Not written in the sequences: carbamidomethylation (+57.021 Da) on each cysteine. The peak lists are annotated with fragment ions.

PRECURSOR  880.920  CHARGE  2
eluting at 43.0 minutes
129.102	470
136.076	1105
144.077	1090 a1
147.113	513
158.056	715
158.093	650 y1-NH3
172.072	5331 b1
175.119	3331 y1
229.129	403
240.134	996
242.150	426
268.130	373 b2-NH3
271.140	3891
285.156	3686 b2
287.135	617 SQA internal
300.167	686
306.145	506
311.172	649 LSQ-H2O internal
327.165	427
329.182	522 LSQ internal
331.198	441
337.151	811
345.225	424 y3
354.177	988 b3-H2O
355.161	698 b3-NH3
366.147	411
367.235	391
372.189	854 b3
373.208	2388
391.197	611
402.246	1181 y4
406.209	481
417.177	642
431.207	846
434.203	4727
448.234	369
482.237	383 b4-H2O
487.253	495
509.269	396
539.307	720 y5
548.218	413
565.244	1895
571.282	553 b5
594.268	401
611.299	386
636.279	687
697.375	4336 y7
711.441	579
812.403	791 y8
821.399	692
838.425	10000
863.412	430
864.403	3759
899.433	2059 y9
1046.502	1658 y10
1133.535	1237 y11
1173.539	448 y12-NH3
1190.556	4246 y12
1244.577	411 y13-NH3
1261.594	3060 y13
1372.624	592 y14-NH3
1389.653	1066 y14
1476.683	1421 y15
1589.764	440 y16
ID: [+43.0058]-QLSQAGSFSDGTHGGLR
Probability: 0.99
Lower-ranked matches: none in contention
Formula: C72H113N25O27; Explained intensity: 51%; Bonds covered: 14 of 16; From protein: Epiplakin (EPPK1, P58107); Precursor neutral mass: 1759.825 Da; Stretches of unproven order: G11-T12, G15-L16

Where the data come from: Organism: Homo sapiens. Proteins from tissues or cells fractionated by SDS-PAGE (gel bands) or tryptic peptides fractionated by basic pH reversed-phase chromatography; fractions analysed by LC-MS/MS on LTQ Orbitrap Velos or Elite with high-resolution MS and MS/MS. Sample conditions: clinical group: histologically normal; time: adult; material: CD4+ T cells; extract: basic reversed-phase peptide fractionation; method: basic reversed-phase fractionation, LTQ Orbitrap Elite; fraction: 14. For digestion, trypsin was used. Peptides were fragmented with HCD.